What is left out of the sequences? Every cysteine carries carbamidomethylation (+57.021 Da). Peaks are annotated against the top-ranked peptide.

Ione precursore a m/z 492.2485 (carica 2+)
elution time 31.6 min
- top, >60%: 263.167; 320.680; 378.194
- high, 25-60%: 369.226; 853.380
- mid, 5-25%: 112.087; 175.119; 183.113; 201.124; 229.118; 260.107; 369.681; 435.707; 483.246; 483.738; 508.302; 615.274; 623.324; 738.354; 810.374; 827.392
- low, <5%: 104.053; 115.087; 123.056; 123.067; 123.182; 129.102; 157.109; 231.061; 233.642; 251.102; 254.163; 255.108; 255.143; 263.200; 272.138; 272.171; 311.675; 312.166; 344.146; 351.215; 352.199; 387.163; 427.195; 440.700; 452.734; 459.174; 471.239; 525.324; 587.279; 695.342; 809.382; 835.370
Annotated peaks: 175.119 y1 +R | 272.171 y2 +P | 369.226 y3 +P | 525.324 y4 +R | 263.167 y4^2+ | 320.680 y5^2+ +D | 378.194 y6^2+ +D | 435.707 y7^2+ +D | 229.118 b2 +LD | 344.146 b3 +D | 459.174 b4 +D | 615.274 b5 +R | 809.382 b7 +PP | 157.109 y1-H2O | 254.163 y2-H2O | 255.143 y2-NH3 | 351.215 y3-H2O | 352.199 y3-NH3 | 508.302 y4-NH3 | 623.324 y5-NH3 | 311.675 y5-H2O^2+ | 312.166 y5-NH3^2+ | 738.354 y6-NH3 | 369.681 y6-NH3^2+ | 853.380 y7-NH3 | 427.195 y7-NH3^2+ | 201.124 a2 | 587.279 a5 | 483.246 parent-H2O^2+ | 483.738 parent-NH3^2+ | 231.061 int DD | 272.138 int DR | 387.163 int DDR | 112.087 Imm-R-NH3
Best candidate: LDDDRPPR
Probability correct: 99%
Molecular formula: C40H66N14O15
Theoretical neutral mass: 982.4832 Da
Precursor error: -0.8 ppm
Matched intensity: 89%
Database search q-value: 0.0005

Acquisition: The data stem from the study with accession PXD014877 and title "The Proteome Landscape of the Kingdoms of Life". Sample conditions: organism: Gallus gallus; fraction: high-pH fraction 7. The protease used was trypsin. The measurements used Q Exactive as the mass spectrometer and HCD for fragmentation.